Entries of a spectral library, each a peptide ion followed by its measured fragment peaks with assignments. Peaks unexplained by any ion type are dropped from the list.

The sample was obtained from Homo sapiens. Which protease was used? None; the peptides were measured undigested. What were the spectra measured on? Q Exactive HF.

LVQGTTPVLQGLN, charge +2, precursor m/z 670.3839
101.072	206	immonium Q
133.061	999	y1
185.165	453	a2
213.161	186	b2
228.135	105	y2-H2O
229.119	61	y2-NH3
246.145	189	y2
299.172	268	internal-LQG
303.167	128	y3
310.213	74	internal-PVL
341.218	133	b3
413.215	50	y4-H2O
414.199	64	y4-NH3
431.226	172	y4
438.271	125	internal-PVLQ
481.278	58	b5-H2O
495.294	141	internal-PVLQG
544.308	141	y5
582.324	208	b6-H2O
600.340	129	b6
608.378	93	internal-PVLQGL
679.377	61	b7-H2O
697.388	118	b7
740.432	257	y7
778.445	115	b8-H2O
779.428	49	b8-NH3
796.459	248	b8
909.546	61	b9
1076.607	150	b11-H2O
1094.625	257	b11
Conf.: very high